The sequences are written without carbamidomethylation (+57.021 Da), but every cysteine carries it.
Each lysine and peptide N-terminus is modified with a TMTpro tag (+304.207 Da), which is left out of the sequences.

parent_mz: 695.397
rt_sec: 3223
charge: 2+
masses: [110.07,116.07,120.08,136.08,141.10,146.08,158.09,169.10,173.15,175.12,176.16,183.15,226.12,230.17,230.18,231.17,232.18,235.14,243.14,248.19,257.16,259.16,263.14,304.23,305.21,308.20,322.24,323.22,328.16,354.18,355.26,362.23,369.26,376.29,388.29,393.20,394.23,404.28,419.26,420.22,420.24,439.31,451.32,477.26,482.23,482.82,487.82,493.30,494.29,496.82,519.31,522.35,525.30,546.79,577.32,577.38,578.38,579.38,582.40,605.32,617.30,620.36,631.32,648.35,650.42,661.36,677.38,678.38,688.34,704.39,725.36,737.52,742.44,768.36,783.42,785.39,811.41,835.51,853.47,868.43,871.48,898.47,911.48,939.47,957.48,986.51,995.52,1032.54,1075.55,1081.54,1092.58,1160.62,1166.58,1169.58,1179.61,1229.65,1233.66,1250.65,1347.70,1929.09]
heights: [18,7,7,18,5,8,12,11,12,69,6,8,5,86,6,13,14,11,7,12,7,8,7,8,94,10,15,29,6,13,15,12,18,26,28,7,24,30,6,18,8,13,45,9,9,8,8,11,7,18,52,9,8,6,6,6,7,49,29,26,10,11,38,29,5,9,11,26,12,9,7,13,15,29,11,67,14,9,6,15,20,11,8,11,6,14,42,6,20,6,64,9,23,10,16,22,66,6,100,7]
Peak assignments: 451.32 y1 +K; 522.35 y2 +A; 579.38 y3 +G; 742.44 y4 +Y; 871.48 y5 +E; 986.51 y6 +D; 404.28 b1 +V; 519.31 b2 +D; 648.35 b3 +E; 811.41 b4 +Y; 868.43 b5 +G; 939.47 b6 +A; 853.47 y5-H2O; 376.29 a1; 620.36 a3; 783.42 a4; 911.48 a6; 136.08 imm(Y); 305.21 whole tag
Plausible peptides:
1. VDEYGAK, almost certain
Modified residues: only the fixed ones; Monoisotopic mass: 1388.7797 Da; Share of listed intensity explained: 26%; Bonds covered: 6 of 6; Source protein: General transcription and DNA repair factor IIH helicase/translocase subunit XPB (Ercc3, P49135); Residues: 53-59; Residues whose order the peaks leave open: none

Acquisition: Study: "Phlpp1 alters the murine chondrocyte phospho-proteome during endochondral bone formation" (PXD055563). The sample was prepared from Mus musculus. Sample details: material: chondrocytes; extract: total protein (unenriched); fraction: 11. Proteins were cut into peptides with trypsin. Data acquired on Orbitrap Fusion Lumos.